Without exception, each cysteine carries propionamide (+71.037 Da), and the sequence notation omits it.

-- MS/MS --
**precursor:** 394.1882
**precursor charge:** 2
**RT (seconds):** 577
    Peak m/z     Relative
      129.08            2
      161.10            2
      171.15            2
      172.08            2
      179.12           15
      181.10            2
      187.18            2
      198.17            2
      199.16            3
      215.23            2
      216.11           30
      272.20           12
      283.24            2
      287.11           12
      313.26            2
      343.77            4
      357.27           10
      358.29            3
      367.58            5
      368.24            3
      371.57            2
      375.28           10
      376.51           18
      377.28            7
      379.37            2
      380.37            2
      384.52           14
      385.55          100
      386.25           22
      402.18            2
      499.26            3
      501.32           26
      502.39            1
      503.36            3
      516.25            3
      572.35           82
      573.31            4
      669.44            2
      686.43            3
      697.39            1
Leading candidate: TNADNPR
Confidence in the match: very strong
PTMs: none
Error: -0.2 ppm
Explained intensity: 74%
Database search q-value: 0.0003
From protein: Pyruvate, phosphate dikinase (ppdK, Q181Z4)
Residues: 539-545
Observed mass: 786.362 Da
Matched peaks:
| m/z | ion |
|---|---|
| 272.20 | y2 |
| 386.25 | y3 |
| 501.32 | y4 |
| 572.35 | y5 |
| 686.43 | y6 |
| 343.77 | y6(2+) |
| 216.11 | b2 |
| 287.11 | b3 |
| 402.18 | b4 |
| 516.25 | b5 |
| 368.24 | y3-18 |
| 669.44 | y6-17 |
| 199.16 | b2-17 |
| 499.26 | b5-17 |
| 385.55 | precursor-18(2+) |
| 502.39 | y4+i |
| 573.31 | y5+i |

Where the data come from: Species of origin: Clostridioides difficile 630. Sample details: strain: 630Δerm; material: cells; extract: cytosolic protein fraction; medium: brain heart infusion (BHI) complex medium; time: late exponential phase; internal standard: 15N-labelled cells grown on 15N-CDCM. Digest: trypsin. For these measurements the instrument was LTQ Orbitrap Velos and fragmentation was done by CID. Fragment masses are of low resolution, good to about 0.5 m/z.